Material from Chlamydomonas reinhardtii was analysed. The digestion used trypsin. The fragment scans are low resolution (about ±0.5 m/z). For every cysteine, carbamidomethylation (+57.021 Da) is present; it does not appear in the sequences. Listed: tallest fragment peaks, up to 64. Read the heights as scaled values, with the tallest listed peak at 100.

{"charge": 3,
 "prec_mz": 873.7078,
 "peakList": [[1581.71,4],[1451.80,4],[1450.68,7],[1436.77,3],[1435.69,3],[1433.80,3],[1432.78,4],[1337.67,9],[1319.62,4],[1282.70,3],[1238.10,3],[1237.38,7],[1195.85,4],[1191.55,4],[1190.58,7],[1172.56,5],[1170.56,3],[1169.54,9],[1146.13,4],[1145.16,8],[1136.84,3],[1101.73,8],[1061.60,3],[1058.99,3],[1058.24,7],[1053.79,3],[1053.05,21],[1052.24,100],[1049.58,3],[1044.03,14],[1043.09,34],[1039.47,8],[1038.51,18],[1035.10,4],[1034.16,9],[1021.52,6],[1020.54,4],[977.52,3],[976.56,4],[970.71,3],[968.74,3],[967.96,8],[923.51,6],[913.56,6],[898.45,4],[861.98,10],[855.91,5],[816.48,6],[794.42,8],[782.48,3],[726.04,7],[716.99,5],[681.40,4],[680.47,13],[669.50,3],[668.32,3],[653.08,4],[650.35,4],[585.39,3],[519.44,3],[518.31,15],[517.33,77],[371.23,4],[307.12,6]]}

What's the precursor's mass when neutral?
It comes to 2618.102 Da, via (m/z − 1.00728) × 3.

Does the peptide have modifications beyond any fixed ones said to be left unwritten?
No.

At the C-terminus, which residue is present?
Lysine [K].

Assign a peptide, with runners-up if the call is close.
GATTSSYTEYEFLMDENYPLCK (confidence 0.99)

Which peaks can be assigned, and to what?
1052.24	b18^2+
517.33	y4
1043.09	b18-18^2+
1038.51	y8
518.31	y4 isotope
680.47	y5
1337.67	b12
1169.54	y9
794.42	y6
1145.16	y18^2+
1039.47	y8 isotope
1101.73	y17^2+
1190.58	b11
1450.68	b13
1058.24	y16^2+
726.04	b13^2+
1021.52	y8-17
307.12	y2
923.51	y7
913.56	b16^2+
1172.56	b11-18
716.99	b13-18^2+
976.56	y15^2+
1451.80	b13 isotope
898.45	b9
1319.62	b12-18
650.35	b7-18
1020.54	y8-18
1581.71	b14
1191.55	b11 isotope
681.40	y5 isotope
1061.60	b10
1170.56	y9 isotope
668.32	b7
782.48	b14-18^2+
1282.70	y10
585.39	y9^2+

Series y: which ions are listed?
y2, y4, y5, y6, y7, y8, y9, y10, y15, y16, y17 and y18.